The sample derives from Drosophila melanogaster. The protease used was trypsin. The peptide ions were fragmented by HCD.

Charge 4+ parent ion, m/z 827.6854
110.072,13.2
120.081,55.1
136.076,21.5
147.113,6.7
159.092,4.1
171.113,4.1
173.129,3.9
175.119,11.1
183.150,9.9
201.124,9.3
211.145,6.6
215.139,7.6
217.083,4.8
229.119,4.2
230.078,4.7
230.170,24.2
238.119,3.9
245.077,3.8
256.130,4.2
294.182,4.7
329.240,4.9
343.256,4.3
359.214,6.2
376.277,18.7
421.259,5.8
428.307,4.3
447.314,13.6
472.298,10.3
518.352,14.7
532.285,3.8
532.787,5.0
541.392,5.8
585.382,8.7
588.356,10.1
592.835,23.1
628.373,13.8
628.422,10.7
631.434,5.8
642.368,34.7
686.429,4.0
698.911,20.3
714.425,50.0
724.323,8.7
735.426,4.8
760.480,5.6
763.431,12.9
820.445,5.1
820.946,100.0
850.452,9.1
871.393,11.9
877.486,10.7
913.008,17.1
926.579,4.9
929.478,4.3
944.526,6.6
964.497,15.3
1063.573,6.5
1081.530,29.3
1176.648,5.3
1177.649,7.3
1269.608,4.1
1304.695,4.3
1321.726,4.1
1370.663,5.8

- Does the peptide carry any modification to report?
  Yes - a TMT 6/10/11-plex tag on the N-terminus.

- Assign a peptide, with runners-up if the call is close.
  (+229.16)-LQRVDATGNVLEDIALTSTPLFSSSSGGSR
Posterior probability: 99%
Other candidates: none in contention

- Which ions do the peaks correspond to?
  175.119 = y1, 724.323 = y8, 871.393 = y9, 1081.530 = y11, 1269.608 = y13, 1370.663 = y14, 343.256 = b1, 421.259 = b5^2, 592.835 = b9^2, 642.368 = b10^2, 698.911 = b11^2, 763.431 = b12^2, 820.946 = b13^2, 877.486 = b14^2, 913.008 = b15^2, 183.150 = internal PL-CO, 201.124 = internal DI-CO, 211.145 = internal PL, 215.139 = internal LT, 217.083 = internal ED-CO, 229.119 = internal DI, 245.077 = internal ED, 120.081 = imm F, 230.170 = tag ion